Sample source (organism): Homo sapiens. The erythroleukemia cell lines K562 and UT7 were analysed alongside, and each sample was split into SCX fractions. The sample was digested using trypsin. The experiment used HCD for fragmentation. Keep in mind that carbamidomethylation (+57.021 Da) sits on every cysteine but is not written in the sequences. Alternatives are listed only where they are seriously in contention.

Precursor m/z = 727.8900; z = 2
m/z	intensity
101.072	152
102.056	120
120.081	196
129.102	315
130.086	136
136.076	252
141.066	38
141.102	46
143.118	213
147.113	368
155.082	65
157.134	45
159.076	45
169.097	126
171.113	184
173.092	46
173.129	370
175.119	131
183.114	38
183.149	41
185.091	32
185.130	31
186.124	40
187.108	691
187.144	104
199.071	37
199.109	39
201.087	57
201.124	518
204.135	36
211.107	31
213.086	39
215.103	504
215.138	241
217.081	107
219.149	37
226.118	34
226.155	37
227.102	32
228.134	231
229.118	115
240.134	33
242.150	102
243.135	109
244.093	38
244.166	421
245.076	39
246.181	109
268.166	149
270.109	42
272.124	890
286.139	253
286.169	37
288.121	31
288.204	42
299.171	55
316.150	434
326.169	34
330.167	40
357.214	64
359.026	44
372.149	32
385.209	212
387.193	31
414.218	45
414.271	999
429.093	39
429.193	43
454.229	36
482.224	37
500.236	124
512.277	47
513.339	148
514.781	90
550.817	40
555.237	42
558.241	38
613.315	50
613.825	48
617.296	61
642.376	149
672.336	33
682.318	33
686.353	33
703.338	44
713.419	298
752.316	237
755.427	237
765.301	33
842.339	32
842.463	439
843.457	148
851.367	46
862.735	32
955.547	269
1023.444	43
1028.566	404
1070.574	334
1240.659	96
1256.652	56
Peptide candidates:
1) N[Deamidated]VGLDIEAEVPAVK (high, 99%)
Mods: deamidation on N1; Theoretical neutral mass: 1453.7664 Da; Error: -0.7 ppm; Measured neutral mass: 1453.765 Da; Order taken from the database: N1-V2, P11-A12
Identified fragments: 414.271 [y4] | 272.124 [b3] | 187.108 [a2] | 201.124 [internal LD-CO] | 215.103 [b2] | 842.463 [y8] | 147.113 [y1] | 1070.574 [y10] | 129.102 [y1-H2O] | 713.419 [y7] | 955.547 [y9] | 286.139 [internal GLD] | 215.138 [internal IE-CO] | 143.118 [internal GL-CO] | 385.209 [b4] | 171.113 [internal GL] | 642.376 [y6] | 268.166 [internal VPA] | 513.339 [y5] | 130.086 [y1-NH3] | 169.097 [internal PA] | 500.236 [b5] | 102.056 [immonium E] | 229.118 [internal LD] | 243.135 [internal IE] | 246.181 [y2] | 357.214 [y7^2+] | 201.087 [internal EA] | 613.315 [b6] | 173.092 [internal EA-CO] | 141.102 [internal PA-CO] | 482.224 [b5-H2O] | 326.169 [internal EVP]